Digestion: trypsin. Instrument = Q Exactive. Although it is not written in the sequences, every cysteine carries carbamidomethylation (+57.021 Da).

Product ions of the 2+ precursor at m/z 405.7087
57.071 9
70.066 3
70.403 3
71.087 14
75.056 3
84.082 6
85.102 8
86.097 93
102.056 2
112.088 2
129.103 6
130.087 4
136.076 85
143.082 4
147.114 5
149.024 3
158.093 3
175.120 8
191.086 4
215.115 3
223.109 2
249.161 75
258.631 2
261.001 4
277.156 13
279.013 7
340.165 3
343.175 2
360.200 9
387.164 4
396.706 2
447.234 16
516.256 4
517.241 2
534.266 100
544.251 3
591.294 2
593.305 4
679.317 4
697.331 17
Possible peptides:
1. LYSSGAGR - 99%
Calculated monoisotopic mass: 809.4032 Da; Error: -0.4 ppm; Backbone bonds with an ion: 5 of 7; Neutral mass: 809.403 Da
Ion assignments: imm L/I 86.097; imm R-NH3 112.088; imm Y 136.076; y1-NH3 158.093; y1 175.120; y2-NH3 215.115; a2 249.161; y6-H2O^2 258.631; b2 277.156; y7-H2O^2 340.165; y4-NH3 343.175; y4 360.200; precursor-H2O^2 396.706; y5 447.234; y6-H2O 516.256; y6-NH3 517.241; y6 534.266; y7-H2O 679.317; y7 697.331